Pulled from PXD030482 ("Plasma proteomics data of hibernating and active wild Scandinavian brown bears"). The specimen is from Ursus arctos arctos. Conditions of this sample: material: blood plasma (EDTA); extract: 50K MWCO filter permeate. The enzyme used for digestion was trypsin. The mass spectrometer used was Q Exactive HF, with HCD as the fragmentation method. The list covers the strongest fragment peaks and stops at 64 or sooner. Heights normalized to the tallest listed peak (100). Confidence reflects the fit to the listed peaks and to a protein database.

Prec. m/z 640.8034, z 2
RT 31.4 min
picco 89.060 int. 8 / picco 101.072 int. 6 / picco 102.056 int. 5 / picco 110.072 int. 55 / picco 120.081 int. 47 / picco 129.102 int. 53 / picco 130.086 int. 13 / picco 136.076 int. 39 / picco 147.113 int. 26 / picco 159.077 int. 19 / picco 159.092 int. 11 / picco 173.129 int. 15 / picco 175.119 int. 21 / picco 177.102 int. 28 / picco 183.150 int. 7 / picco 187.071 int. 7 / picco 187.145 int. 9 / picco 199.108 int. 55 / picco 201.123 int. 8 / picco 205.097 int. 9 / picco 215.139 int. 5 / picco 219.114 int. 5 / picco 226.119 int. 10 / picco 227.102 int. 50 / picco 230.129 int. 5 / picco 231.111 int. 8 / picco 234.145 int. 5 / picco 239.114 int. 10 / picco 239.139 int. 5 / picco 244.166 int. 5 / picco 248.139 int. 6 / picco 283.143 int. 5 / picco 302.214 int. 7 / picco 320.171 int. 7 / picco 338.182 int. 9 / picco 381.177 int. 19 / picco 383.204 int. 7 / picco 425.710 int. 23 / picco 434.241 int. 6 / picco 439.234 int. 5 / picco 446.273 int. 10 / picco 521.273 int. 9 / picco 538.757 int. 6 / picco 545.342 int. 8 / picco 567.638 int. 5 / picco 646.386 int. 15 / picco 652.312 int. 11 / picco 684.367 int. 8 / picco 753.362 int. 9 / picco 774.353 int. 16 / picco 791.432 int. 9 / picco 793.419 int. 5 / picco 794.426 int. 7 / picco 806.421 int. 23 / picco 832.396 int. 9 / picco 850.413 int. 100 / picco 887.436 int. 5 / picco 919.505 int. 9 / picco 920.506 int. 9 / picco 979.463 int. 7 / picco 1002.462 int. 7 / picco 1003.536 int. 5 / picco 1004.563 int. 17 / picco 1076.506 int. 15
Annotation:
147.113  y(1) +K
434.241  y(3) +WT
521.273  y(4) +S
652.312  y(5) +M
753.362  y(6) +T
850.413  y(7) +P
425.710  y(7)^2
979.463  y(8) +E
1076.506  y(9) +P
538.757  y(9)^2
205.097  b(2) +GF
129.102  y(1)-H2O
130.086  y(1)-NH3
832.396  y(7)-H2O
177.102  a(2)
102.056  imm(E)
120.081  imm(F)
159.092  imm(W)
Leading candidate: GFPEPTMSWTK
Probability: 99%
Lower-ranked matches: none
Modifications: none
Error: +1.2 ppm
Intensity explained: 40%
Cleavages seen: 8 of 10
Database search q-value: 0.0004
Probably co-isolated: SLHTLFGDKLC(+57.02)TVASLR/3 at m/z 640.01, with y(1) 175.119, b(2) 201.123, b(3) 338.182, y(4) 446.273, y(5) 545.342, y(6) 646.386, y(7) 806.421, y(8) 919.505